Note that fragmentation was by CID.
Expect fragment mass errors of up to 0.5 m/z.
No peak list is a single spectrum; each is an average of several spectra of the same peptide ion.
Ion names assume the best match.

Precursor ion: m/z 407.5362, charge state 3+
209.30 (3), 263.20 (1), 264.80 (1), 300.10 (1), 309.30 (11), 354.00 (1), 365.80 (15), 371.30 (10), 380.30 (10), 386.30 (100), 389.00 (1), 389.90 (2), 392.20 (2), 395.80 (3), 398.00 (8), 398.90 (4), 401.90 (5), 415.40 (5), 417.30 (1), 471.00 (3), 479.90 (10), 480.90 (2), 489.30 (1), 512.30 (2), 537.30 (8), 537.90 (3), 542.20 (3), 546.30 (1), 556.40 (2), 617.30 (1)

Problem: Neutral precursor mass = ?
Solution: Multiplying (m/z − 1.00728) by 3 gives a neutral mass of 1219.587 Da.

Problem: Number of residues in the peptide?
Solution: A total of 10 residues.

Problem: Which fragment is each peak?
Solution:
209.30 y3²⁺ +NKR
309.30 y5²⁺ +AE
365.80 y6²⁺ +L
415.40 y7²⁺ +V
479.90 y8²⁺ +E
537.30 y9²⁺ +D
471.00 y8-H2O²⁺

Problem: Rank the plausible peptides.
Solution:
- M[+15.9949]DEVLAENKR | secure, 99%

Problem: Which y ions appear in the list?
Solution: y3, y5, y6, y7, y8 and y9.

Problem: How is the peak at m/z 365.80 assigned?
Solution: m/z 365.80 is identified as y6²⁺, representing the last 6 residues (LAENKR), charge 2+.